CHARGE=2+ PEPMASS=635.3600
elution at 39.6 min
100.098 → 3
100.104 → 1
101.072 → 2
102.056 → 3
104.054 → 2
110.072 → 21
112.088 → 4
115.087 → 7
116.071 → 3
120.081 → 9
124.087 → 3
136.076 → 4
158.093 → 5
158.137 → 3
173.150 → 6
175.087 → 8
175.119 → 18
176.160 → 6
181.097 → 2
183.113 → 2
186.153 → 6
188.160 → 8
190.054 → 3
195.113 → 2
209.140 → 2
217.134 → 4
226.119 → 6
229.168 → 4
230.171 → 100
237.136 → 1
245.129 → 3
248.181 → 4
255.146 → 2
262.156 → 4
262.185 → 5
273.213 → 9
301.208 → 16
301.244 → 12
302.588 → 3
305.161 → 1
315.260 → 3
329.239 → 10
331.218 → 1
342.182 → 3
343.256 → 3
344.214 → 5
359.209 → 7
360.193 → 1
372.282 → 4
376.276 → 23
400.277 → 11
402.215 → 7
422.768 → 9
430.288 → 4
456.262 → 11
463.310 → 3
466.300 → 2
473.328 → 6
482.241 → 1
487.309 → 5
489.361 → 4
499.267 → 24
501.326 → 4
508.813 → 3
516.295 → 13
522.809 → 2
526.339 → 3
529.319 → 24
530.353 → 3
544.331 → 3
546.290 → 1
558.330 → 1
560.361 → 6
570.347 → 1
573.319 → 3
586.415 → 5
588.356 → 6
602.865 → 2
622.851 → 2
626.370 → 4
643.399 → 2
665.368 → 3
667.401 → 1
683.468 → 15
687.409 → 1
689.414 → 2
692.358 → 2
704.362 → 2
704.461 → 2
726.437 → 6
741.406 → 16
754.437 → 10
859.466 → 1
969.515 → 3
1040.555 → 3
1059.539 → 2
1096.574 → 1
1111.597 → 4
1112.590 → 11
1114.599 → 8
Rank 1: [+229.1629]-AVEPQPPFR - 0.90
Chemical formula: C56[13C]4H93N14[15N]O15
Error: -2.0 ppm
Explained intensity: 47%
Cleavages seen: 6 of 8
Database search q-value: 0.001
From protein: Lysyl oxidase homolog 1 (Loxl1, P97873)
Taxon: Mus musculus
Observed mass: 1268.705 Da
Explained peaks:
imm. Q 101.072
imm. E 102.056
imm. R-17 112.088
imm. F 120.081
y1-17 158.093
y1 175.119
cleaved tag 230.171
a1 273.213
b1 301.208
y2-17 305.161
int PPF 342.182
a2 372.282
b2 400.277
y3-17 402.215
y4-17 499.267
a3 501.326
y4 516.295
b3 529.319
b4 626.370
a5 726.437
y6 741.406
b5 754.437
y8 969.515
Probably co-isolated: [+229.1629]-VTGTPPIK[+229.1629], charge 2, m/z 635.91; its peaks: y1 376.276, b2 430.288, b3 487.309, y2 489.361, y3 586.415, b4 588.356, y4 683.468

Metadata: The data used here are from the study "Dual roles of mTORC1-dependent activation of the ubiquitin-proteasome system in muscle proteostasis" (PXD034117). This one is from Mus musculus. Sample conditions: material: skeletal muscle. The peptides result from digestion with trypsin. Instrument for these spectra: Q Exactive HF.